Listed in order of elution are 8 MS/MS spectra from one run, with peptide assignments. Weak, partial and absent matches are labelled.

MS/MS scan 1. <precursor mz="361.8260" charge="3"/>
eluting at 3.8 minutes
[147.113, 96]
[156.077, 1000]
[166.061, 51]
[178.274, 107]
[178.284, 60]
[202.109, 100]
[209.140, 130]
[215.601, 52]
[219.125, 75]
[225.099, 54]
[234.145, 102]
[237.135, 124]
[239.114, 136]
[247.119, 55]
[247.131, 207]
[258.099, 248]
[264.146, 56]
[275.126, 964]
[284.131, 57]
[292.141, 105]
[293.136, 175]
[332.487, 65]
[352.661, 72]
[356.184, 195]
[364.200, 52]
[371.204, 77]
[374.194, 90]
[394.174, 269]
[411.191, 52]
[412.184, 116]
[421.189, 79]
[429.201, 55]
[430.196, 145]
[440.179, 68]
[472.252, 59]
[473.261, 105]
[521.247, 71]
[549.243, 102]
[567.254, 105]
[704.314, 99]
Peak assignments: nothing assigned
ID: no confident match

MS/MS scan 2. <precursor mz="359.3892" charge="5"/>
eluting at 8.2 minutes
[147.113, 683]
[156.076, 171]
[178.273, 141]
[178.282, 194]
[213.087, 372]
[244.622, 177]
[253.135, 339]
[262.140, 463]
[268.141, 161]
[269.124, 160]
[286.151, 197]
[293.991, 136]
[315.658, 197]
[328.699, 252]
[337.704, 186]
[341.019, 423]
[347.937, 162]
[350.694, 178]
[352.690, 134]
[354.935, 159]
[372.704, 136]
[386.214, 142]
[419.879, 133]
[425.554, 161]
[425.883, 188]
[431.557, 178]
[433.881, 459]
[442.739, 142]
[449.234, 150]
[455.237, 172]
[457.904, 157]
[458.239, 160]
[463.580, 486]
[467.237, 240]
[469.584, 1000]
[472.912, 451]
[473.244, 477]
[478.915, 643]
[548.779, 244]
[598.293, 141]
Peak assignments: nothing assigned
ID: none found

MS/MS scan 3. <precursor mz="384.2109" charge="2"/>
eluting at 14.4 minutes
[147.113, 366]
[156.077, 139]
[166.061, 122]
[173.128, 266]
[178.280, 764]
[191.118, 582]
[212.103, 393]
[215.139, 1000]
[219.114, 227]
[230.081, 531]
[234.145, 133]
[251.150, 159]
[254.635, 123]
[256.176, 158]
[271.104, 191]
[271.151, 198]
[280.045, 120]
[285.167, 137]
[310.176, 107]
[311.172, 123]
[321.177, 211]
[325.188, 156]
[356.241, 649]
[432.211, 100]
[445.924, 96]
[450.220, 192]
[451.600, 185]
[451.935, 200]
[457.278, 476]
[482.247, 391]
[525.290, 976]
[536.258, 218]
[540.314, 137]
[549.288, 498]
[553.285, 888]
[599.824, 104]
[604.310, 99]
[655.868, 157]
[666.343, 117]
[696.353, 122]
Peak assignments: nothing assigned
ID: unidentified

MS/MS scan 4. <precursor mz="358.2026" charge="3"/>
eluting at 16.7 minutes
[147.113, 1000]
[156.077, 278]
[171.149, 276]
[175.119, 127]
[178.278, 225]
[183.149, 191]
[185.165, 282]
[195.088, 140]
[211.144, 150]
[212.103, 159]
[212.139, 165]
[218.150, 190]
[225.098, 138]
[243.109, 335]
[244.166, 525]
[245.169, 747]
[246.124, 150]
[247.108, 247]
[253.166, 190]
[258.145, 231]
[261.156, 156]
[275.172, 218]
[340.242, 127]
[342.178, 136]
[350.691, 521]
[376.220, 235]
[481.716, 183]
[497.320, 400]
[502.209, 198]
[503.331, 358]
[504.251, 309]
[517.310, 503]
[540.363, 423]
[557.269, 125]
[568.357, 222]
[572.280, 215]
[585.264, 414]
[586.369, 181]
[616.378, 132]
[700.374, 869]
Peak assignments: nothing assigned
ID: not identified

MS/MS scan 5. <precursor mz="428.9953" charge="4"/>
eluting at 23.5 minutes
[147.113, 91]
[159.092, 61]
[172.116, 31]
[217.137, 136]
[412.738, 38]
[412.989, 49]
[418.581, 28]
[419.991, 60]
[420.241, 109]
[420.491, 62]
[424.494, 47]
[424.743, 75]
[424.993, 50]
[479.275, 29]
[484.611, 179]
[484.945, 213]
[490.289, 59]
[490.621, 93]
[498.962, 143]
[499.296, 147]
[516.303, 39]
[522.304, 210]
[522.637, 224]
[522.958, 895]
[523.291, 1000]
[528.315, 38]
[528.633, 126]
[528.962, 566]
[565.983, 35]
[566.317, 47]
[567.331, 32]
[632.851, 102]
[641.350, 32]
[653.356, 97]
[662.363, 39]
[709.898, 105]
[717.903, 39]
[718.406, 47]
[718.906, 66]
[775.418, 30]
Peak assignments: nothing assigned
ID: no peptide assigned

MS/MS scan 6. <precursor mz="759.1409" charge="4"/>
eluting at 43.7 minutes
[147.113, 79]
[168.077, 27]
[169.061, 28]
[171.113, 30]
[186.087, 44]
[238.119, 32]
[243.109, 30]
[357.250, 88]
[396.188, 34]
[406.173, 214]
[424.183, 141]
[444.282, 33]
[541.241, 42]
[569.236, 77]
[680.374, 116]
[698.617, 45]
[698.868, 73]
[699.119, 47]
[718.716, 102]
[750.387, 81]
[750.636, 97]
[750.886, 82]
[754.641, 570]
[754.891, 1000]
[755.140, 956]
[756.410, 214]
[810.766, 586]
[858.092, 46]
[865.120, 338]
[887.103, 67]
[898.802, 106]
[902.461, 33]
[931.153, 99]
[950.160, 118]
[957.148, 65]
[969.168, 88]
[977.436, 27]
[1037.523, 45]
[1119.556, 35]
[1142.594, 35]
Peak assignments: y_1 (147.11), b_2-H2O (168.08), b_2-NH3 (169.06), b_2 (186.09), b_3 (243.11), y_3 (357.25), b_5-NH3 (424.18), y_4 (444.28), y_18+++ (680.37), y_24++++ (698.62), y_24++++ isotope (698.87), y_24++++ 2nd isotope (699.12), y_19+++ (718.72), prec-H2O++++ (754.64), prec-NH3++++ (754.89), prec-NH3++++ isotope (755.14), y_20+++ (756.41), y_21+++ (810.77), y_22+++ (865.12), y_23+++ (898.80), y_24+++ (931.15), y_25+++ (950.16), y_26+++ (969.17), b_9-H2O (977.44)
ID: QGGPTYYIDTNALRVPRENMEAISPLK
Estimated confidence: highly likely, 90%
PTMs: none
Mass error: -1.5 ppm

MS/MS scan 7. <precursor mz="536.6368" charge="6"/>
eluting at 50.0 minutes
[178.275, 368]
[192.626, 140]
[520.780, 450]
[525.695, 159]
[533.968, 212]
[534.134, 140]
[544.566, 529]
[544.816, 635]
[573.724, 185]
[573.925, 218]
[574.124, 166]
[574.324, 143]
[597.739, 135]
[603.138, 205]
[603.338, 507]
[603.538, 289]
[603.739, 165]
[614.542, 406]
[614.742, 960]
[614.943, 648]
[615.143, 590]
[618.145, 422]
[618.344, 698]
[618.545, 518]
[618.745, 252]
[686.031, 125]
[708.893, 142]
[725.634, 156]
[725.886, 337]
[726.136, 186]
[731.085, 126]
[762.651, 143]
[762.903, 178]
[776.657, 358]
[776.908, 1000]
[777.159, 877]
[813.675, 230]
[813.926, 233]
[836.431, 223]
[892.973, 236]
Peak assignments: b_3++ (192.63), y_8++ (520.78), y_16+++ (686.03)
ID: ARRPVIRPNVGFWRQLIDYERQLFGK
Estimated confidence: less likely, 35%

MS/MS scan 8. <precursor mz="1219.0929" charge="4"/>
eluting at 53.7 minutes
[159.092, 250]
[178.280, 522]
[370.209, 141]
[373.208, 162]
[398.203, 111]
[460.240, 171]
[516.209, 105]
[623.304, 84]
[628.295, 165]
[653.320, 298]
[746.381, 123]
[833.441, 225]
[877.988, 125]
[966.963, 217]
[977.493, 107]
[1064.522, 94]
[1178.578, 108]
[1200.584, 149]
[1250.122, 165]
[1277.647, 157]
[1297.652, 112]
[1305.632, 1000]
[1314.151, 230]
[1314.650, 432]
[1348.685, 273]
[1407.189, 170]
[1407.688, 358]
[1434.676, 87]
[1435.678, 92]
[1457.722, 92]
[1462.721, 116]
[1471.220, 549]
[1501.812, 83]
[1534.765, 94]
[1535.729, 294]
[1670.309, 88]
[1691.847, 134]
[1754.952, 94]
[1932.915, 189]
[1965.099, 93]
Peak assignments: nothing assigned
ID: no reliable match

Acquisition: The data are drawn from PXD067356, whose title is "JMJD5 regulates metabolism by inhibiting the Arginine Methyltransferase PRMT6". Organisms in this study: Homo sapiens and Mus musculus. The peptides come from proteins digested with trypsin. Spectra from Orbitrap Fusion Lumos, fragmentation method HCD.